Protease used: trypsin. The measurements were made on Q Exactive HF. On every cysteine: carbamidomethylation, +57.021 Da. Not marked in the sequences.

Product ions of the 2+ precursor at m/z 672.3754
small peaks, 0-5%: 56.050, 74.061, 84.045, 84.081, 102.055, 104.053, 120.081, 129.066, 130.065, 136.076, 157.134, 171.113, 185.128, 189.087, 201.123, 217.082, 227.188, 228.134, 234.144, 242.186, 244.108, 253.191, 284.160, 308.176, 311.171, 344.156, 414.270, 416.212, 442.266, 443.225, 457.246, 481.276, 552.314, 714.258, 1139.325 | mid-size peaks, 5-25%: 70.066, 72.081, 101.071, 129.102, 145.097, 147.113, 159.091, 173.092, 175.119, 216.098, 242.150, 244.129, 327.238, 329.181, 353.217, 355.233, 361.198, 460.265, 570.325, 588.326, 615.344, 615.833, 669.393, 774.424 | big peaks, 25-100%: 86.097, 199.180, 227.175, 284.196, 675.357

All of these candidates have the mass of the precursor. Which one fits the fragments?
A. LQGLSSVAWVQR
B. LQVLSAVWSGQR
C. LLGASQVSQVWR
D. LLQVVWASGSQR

It's C: LLGASQVSQVWR.

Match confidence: 99%
Explained peaks:
* 86.097 = immonium L/I
* 199.180 = a2
* 227.175 = b2
* 284.196 = b3
* 675.357 = y5
* 361.198 = y2
* 175.119 = y1
* 774.424 = y6
* 72.081 = immonium V
* 159.091 = immonium W
* 327.238 = a4
* 355.233 = b4
* 460.265 = y3
* 101.071 = immonium Q
* 216.098 = int. SQ
* 242.150 = int. LGA
* 588.326 = y4
* 615.833 = y11++
* 570.325 = b6
* 329.181 = int. LGAS
* 669.393 = b7
* 84.045 = immonium Q-NH3
* 344.156 = int. GASQ
* 442.266 = b5
* 228.134 = int. QV
* 171.113 = int. LG
* 443.225 = int. QVSQ
* 129.066 = int. GA
* 414.270 = a5
* 552.314 = b6-H2O